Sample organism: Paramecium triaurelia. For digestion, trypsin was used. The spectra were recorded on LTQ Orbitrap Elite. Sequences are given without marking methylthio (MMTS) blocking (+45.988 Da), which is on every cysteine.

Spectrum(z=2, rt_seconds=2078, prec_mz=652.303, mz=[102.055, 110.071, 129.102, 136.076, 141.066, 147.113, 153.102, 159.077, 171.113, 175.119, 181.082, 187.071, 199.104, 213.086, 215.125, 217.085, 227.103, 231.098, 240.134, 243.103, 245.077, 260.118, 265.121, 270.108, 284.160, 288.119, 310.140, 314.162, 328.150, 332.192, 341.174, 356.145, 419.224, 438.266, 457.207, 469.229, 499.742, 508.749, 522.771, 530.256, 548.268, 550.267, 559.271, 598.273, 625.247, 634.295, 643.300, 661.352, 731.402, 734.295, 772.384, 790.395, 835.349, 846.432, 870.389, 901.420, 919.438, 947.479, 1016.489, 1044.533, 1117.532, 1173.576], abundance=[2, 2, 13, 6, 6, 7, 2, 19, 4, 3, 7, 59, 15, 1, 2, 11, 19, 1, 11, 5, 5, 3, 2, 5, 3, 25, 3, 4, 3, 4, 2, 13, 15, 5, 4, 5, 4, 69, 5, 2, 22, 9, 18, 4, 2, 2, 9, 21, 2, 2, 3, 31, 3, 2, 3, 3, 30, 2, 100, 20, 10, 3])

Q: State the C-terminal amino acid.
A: K (lysine).

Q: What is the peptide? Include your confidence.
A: GETPEEIESNAK - 99%

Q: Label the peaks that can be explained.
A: y9 = 1016.489, y9(2+) = 508.749, b2 = 187.071, y7 = 790.395, y8 = 919.438, b3 = 288.119, y5 = 548.268, y6 = 661.352, a2 = 159.077, PE internal = 227.103, y10(2+) = 559.271, y4 = 419.224, y1-H2O = 129.102, PEE internal = 356.145, y10 = 1117.532, y10-H2O(2+) = 550.267, precursor-H2O(2+) = 643.300, y1 = 147.113, b3-H2O = 270.108, PEEI internal = 469.229, y9-H2O(2+) = 499.742, y3 = 332.192, PEEIE internal = 598.273, y8-H2O = 901.420, ETP internal = 328.150, ETP-H2O internal = 310.140, y7-H2O = 772.384, immonium E = 102.055, b6-H2O = 625.247, y5-H2O = 530.256, ET internal = 231.098, ET-H2O internal = 213.086
Apparently also in the isolation window: KEPTDTAVLGDR, 2+, precursor 651.34. Ions: y1 = 175.119, y7 = 731.402, y8 = 846.432, y9 = 947.479, y10 = 1044.533, y11 = 1173.576